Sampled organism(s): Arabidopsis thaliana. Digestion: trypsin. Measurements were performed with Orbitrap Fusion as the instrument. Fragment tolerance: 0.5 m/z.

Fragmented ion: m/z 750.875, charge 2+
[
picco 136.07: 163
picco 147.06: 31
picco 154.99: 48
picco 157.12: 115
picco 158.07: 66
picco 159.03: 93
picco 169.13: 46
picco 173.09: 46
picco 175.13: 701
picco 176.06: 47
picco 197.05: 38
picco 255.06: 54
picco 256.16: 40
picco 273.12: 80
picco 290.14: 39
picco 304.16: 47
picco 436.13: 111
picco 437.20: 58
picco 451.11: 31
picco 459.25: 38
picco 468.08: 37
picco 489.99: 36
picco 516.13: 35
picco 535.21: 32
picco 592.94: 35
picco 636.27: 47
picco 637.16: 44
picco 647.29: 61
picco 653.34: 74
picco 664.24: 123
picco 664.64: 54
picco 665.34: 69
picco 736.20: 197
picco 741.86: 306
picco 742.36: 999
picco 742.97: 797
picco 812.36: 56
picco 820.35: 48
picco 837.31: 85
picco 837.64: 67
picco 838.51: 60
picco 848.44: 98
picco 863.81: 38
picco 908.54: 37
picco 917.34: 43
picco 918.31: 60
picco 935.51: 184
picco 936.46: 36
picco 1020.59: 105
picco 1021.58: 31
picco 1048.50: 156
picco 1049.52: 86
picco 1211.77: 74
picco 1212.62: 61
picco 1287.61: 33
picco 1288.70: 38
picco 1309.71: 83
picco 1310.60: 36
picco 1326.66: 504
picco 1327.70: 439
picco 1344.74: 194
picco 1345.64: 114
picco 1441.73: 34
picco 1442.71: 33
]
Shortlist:
#1 RGSFSEALSLYDR - 0.99
Chemical formula: C65H101N19O22; Calculated monoisotopic mass: 1499.7369 Da; Backbone bonds with an ion: 9 of 12; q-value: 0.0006; Neutral mass: 1499.735 Da; Stretches of unproven order: S3-S5, A7-L8
Labelled peaks: 136.07 = Imm-Y | 157.12 = y1-H2O | 175.13 = y1 | 197.05 = b2-NH3 | 290.14 = y2 | 436.13 = y3-NH3 | 535.21 = b5 | 647.29 = b6-NH3 | 653.34 = y5 | 664.24 = b6 | 742.36 = p-H2O^2 | 837.31 = y7 | 848.44 = b8 | 935.51 = b9 | 936.46 = b9+i | 1020.59 = a10 | 1048.50 = b10 | 1049.52 = b10+i | 1211.77 = b11 | 1212.62 = b11+i | 1287.61 = y11 | 1309.71 = b12-NH3 | 1310.60 = b12-NH3+i | 1326.66 = b12 | 1327.70 = b12+i | 1344.74 = y12 | 1345.64 = y12+i